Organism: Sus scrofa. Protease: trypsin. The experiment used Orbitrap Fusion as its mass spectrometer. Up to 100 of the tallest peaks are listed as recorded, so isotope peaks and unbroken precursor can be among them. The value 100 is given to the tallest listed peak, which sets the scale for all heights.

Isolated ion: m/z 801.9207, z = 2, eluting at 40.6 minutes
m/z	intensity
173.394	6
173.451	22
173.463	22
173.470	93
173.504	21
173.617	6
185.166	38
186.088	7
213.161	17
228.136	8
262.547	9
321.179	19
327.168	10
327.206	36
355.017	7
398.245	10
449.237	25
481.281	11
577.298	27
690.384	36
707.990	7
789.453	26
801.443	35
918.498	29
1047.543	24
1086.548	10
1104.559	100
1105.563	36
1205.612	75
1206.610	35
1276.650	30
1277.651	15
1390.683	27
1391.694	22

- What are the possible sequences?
  VLNATGEEVIQQSSK
Confidence: very high, 99%
Competing matches: none

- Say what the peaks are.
  185.166: a2 | 186.088: internal-NA | 213.161: b2 | 228.136: internal-LN | 321.179: y3 | 327.206: b3 | 398.245: b4 | 449.237: y4 | 481.281: b5-H2O | 577.298: y5 | 690.384: y6 | 789.453: y7 | 918.498: y8 | 1047.543: y9 | 1086.548: y10-H2O | 1104.559: y10 | 1105.563: y10 iso1 | 1205.612: y11 | 1206.610: y11 iso1 | 1276.650: y12 | 1277.651: y12 iso1 | 1390.683: y13 | 1391.694: y13 iso1

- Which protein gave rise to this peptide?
  Dystrophin (DMD, Q5GN48), residues 2157 to 2171 (shared; other genes: 5).

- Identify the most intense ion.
  The ion observed at m/z 1104.559 is y10. It represents the last 10 residues (GEEVIQQSSK), charge 1+.